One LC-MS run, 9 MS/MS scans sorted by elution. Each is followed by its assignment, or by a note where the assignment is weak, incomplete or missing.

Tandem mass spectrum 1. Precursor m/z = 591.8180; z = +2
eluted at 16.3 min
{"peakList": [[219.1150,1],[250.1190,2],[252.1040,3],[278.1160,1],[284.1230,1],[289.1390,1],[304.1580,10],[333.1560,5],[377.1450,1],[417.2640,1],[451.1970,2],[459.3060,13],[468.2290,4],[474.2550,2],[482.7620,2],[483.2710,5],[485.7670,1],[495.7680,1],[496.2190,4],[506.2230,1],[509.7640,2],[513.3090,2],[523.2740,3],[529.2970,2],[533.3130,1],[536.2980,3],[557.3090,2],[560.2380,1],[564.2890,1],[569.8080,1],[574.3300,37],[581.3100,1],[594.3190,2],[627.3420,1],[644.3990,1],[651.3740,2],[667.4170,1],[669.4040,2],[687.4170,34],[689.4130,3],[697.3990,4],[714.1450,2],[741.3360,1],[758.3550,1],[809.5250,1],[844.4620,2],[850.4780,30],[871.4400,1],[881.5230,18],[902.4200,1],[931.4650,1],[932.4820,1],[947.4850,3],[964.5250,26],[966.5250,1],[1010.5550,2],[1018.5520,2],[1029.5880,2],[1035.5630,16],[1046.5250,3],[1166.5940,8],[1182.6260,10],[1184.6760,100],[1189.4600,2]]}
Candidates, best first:
1) FANYIDK[Carbamidomethyl]VR (moderate)
Annotated peaks: 219.1150 -> b2 | 250.1190 -> internal NY-28 | 278.1160 -> internal NY | 333.1560 -> b3 | 459.3060 -> y3 | 474.2550 -> y7-17^2 | 482.7620 -> y7^2 | 496.2190 -> b4 | 506.2230 -> internal NYID | 509.7640 -> y8-17^2 | 557.3090 -> y4-17 | 574.3300 -> y4 | 669.4040 -> y5-18 | 687.4170 -> y5 | 850.4780 -> y6 | 947.4850 -> y7-17 | 964.5250 -> y7 | 1035.5630 -> y8 | 1182.6260 -> p

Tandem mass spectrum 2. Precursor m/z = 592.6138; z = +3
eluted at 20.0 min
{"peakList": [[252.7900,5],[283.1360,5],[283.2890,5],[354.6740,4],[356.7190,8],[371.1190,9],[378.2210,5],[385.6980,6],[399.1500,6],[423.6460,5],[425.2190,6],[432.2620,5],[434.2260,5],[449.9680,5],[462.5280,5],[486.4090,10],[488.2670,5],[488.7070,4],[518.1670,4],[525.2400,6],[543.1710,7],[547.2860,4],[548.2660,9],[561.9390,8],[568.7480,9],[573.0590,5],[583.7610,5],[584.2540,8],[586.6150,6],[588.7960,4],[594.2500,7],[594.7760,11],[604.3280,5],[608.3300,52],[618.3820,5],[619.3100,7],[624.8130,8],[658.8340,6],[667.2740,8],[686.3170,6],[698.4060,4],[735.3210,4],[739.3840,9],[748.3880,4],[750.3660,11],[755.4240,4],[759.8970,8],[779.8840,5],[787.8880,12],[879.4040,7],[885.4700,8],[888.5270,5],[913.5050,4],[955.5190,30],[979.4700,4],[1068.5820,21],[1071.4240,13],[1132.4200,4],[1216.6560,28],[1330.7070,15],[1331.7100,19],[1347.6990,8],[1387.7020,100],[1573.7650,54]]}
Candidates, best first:
1) DSGEGDFLAEGGGVRGPR (high)
Annotated peaks: 371.1190 -> b4-18 | 378.2210 -> y8^2 | 434.2260 -> y9-17^2 | 543.1710 -> b6-18 | 586.6150 -> p-18^3 | 608.3300 -> y12^2 | 698.4060 -> y7 | 750.3660 -> y15-17^2 | 755.4240 -> y8 | 955.5190 -> y10 | 1068.5820 -> y11 | 1330.7070 -> y13 | 1331.7100 -> y13 M+1 | 1387.7020 -> y14 | 1573.7650 -> y16

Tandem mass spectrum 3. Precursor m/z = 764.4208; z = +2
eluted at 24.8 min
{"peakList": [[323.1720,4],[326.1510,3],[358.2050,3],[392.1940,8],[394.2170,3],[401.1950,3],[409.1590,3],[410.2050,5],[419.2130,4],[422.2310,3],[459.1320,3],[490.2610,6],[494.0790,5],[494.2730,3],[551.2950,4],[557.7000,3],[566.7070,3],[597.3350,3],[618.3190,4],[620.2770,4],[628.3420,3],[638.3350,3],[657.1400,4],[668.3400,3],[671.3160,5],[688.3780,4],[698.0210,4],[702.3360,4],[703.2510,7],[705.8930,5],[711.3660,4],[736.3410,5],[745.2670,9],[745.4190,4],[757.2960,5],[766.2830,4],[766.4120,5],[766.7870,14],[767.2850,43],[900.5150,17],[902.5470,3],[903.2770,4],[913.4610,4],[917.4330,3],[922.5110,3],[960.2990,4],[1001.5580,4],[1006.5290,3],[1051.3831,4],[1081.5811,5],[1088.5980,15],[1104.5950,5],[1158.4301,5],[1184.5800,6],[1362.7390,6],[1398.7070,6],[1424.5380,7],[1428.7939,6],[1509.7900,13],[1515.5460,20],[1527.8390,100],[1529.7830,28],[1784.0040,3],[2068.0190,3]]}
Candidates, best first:
1) VP[Oxidation]QVSTPTLVEVSR (low)
Annotated peaks: 323.1720 -> b3-18 | 490.2610 -> y4 | 628.3420 -> b6 | 705.8930 -> y13-18^2 | 900.5150 -> y8 | 1001.5580 -> y9 | 1088.5980 -> y10 | 1428.7939 -> y13 | 1527.8390 -> p

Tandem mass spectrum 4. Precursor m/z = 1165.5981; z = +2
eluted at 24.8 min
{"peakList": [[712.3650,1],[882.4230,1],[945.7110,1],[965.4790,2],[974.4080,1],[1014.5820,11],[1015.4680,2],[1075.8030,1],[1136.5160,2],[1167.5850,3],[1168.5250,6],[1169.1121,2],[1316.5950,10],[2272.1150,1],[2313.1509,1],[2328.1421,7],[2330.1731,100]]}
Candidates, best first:
1) VTTVASH[Oxidation]TSDSDVPSGVTEVVVK (very low)
Annotated peaks: 712.3650 -> b7 | 882.4230 -> b9-18 | 965.4790 -> y19^2 | 1014.5820 -> y10 | 1015.4680 -> b10 | 1316.5950 -> b13 | 2330.1731 -> p

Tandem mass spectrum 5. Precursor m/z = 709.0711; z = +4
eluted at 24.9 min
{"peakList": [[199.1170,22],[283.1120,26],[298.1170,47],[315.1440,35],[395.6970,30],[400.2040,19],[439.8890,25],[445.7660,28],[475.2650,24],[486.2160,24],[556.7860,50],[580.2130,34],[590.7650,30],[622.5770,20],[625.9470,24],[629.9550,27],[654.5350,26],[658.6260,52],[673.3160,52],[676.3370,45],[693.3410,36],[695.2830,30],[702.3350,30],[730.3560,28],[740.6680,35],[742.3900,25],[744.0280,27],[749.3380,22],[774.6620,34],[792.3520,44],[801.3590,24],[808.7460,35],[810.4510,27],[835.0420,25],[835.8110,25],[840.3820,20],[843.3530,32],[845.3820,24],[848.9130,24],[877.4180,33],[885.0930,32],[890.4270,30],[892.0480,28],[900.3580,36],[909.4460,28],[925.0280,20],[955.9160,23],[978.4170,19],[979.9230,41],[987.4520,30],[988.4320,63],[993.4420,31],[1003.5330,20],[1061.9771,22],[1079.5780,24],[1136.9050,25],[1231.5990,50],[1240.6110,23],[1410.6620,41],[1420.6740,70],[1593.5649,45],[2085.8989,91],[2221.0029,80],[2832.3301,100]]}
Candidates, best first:
1) WQQGNVFSC[Carbamidomethyl]SVM[Oxidation]H[Oxidation]EALHNHYTQK (very low)
Annotated peaks: 298.1170 -> b2-17 | 315.1440 -> b2 | 395.6970 -> y6^2 | 658.6260 -> y16^3 | 676.3370 -> y5 | 740.6680 -> y18^3 | 840.3820 -> y21^3 | 909.4460 -> y7-18 | 978.4170 -> y16-18^2 | 987.4520 -> y16^2 | 1240.6110 -> y10

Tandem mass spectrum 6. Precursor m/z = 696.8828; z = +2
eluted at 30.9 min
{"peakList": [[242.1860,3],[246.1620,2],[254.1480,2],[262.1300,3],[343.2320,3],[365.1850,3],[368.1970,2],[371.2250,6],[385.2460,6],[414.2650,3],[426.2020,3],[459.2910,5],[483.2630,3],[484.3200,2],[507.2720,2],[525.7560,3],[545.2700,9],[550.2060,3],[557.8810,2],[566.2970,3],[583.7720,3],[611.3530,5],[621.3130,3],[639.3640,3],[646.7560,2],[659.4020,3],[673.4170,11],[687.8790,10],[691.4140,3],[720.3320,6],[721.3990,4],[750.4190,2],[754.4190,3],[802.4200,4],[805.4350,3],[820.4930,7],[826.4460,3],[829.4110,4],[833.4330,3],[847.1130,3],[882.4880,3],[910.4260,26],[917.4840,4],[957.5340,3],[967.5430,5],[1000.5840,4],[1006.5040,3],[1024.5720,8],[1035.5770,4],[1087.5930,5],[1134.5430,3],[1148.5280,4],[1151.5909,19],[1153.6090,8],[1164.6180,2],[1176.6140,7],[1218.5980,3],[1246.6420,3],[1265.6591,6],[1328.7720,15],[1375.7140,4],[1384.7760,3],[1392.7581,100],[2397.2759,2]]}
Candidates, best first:
1) Q[Ammonia-loss]KEGFFLTAQLK (moderate)
2) KLSFYYLIM[Oxidation]AK (very low)
The evidence is split between these peptides.
Annotated peaks (first sequence): 242.1860 -> y2-18 | 371.2250 -> y3-17 | 426.2020 -> b4 | 459.2910 -> y4 | 673.4170 -> y6 | 687.8790 -> p-18^2 | 720.3320 -> b6 | 820.4930 -> y7 | 833.4330 -> b7 | 967.5430 -> y8 | 1024.5720 -> y9 | 1153.6090 -> y10 | 1246.6420 -> b11

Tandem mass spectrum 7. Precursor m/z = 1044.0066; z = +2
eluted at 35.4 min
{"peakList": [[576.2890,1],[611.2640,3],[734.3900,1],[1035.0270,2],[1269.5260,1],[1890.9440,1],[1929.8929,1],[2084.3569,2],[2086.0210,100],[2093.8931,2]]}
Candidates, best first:
1) LMMSLLKDDVYC[Carbamidomethyl]ELAER picked at isotope +1 (low)
Annotated peaks: 576.2890 -> b5 | 1269.5260 -> y10

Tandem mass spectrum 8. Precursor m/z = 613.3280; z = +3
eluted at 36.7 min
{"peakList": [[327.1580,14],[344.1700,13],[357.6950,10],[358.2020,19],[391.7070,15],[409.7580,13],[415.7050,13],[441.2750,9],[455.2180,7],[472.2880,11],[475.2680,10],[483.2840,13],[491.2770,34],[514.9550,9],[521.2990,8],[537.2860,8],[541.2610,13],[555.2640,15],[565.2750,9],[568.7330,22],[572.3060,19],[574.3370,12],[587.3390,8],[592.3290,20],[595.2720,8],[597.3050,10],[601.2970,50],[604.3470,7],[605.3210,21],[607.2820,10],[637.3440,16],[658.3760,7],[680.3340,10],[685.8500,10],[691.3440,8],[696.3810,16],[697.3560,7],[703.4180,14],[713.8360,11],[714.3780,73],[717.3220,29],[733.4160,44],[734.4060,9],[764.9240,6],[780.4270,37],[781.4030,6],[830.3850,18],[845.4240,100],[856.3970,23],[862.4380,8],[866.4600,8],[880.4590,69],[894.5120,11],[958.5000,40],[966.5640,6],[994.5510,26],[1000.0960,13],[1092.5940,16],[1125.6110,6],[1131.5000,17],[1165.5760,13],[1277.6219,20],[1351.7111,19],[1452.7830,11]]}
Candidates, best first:
1) FNKPFVFLMIEQNT[Dehydrated]K (very low)
2) FNKPFVFLMIE[Dehydrated]QNTK (very low)
The doubt is over which residue is modified.
Annotated peaks (first sequence): 357.6950 -> y6^2 | 358.2020 -> b6-18^2 | 455.2180 -> y4-17 | 601.2970 -> y5 | 604.3470 -> internal PFVFL | 696.3810 -> y6-18 | 697.3560 -> y6-17 | 714.3780 -> y6 | 733.4160 -> b6 | 780.4270 -> y13-17^2 | 845.4240 -> y7 | 880.4590 -> b7 | 958.5000 -> y8 | 1351.7111 -> y11

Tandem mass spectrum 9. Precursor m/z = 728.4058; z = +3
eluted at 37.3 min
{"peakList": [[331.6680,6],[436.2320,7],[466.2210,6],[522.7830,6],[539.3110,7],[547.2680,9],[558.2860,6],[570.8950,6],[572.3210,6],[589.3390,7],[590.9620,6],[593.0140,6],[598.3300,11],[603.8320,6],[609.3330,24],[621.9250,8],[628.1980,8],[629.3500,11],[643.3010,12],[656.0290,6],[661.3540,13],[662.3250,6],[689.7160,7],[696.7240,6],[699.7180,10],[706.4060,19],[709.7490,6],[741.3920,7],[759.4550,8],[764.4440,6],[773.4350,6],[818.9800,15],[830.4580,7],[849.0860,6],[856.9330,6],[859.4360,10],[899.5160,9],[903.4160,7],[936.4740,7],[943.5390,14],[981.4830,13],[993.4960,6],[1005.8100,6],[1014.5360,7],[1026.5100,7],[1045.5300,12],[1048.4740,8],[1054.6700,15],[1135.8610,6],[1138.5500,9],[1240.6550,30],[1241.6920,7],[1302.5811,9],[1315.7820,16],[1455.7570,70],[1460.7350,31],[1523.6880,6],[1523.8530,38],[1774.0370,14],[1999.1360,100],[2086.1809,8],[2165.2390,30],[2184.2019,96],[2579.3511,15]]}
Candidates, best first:
1) PSPQHILGLPVGQHIYLSAR (very high)
Annotated peaks: 436.2320 -> internal GQHI | 522.7830 -> y9^2 | 547.2680 -> b5 | 572.3210 -> y10^2 | 609.3330 -> y5 | 773.4350 -> b7 | 818.9800 -> y15^2 | 830.4580 -> b8 | 943.5390 -> b9 | 1240.6550 -> y11 | 1523.8530 -> y14 | 1774.0370 -> y16 | 1999.1360 -> y18 | 2086.1809 -> y19

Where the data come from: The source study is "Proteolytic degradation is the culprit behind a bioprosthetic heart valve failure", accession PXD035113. The biological material was derived from Homo sapiens. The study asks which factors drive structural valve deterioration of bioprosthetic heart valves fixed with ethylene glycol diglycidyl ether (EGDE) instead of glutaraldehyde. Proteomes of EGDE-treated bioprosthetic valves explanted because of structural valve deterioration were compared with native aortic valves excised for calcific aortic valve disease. Enzyme: trypsin. Instrument used: maXis.